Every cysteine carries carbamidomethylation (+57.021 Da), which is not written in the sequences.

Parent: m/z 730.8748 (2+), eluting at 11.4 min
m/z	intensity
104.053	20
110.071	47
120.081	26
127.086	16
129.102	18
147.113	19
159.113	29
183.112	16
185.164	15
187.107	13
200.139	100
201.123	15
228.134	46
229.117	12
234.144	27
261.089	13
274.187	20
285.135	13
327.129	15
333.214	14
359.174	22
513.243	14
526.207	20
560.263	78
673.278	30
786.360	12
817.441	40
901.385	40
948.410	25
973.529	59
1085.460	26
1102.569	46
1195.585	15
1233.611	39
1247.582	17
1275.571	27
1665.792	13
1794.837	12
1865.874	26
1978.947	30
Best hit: NLMEGVEQNLSVK (almost certain, 99%)
Chemical formula: C61H105N17O22S
Intensity explained: 39%
Cleavages seen: 6 of 12
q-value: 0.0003
Ion assignments: a2 at 200.14 | y9 at 973.53 | y10 at 1102.57 | b2 at 228.13 | y7 at 817.44 | y11 at 1233.61 | b3 at 359.17 | immonium M at 104.05 | y1 at 147.11 | y1-18 at 129.10 | y3 at 333.21

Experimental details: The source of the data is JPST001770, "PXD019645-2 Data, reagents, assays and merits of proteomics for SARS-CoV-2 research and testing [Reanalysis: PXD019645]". Proteins were cut into peptides with trypsin. Mass spectrometer used: Orbitrap Fusion Lumos.